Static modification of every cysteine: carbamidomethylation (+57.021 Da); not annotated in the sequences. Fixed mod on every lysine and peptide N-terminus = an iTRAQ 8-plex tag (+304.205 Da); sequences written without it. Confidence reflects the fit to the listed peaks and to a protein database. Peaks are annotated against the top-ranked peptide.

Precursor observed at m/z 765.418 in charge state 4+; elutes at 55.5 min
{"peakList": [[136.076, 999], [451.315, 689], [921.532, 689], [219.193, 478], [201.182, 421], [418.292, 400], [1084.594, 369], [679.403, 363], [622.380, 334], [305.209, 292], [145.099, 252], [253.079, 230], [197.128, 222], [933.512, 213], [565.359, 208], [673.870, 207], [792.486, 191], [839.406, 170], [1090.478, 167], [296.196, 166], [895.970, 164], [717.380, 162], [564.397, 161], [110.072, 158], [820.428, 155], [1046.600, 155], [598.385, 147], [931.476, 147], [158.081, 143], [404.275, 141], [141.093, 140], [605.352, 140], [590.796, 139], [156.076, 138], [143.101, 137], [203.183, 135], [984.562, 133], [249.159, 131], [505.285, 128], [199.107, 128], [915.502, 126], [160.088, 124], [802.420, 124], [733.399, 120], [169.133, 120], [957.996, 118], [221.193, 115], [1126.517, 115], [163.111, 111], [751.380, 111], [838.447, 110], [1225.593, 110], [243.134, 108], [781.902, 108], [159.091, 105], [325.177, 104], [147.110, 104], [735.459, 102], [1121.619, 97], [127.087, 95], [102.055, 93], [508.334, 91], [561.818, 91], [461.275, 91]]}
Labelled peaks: {"451.315": "y1", "564.397": "y2", "984.562": "y6", "1121.619": "y7", "673.870": "y9 2+", "717.380": "y10 2+", "781.902": "y11 2+", "838.447": "y12 2+", "895.970": "y13 2+", "931.476": "y14 2+", "418.292": "b1", "565.359": "b2", "679.403": "b3", "792.486": "b4", "921.532": "b5", "1084.594": "b6", "243.134": "internal LE", "102.055": "E immonium", "110.072": "H immonium", "136.076": "Y immonium", "305.209": "cleaved tag"}
Peptide: IFNLEYIADLESPQHGDFTLK
Confidence: 0.99
Modified residues: only the fixed ones | Elemental formula: C127[13C]14H216N32[15N]2O41 | Calculated mass: 3057.6273 Da | Source protein: Beta-1,3-glucan-binding protein (P81182) | Organism: Penaeus vannamei | Measured neutral mass: 3057.643 Da | Termini: one end was not made by the enzyme

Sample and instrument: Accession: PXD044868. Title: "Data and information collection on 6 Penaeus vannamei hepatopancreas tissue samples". Organism: Penaeus vannamei. Recorded for this sample: material: hepatopancreas; treatment: white spot syndrome virus infection; time: 12 h post infection. Proteolysis: trypsin. Which instrument? Q Exactive HF.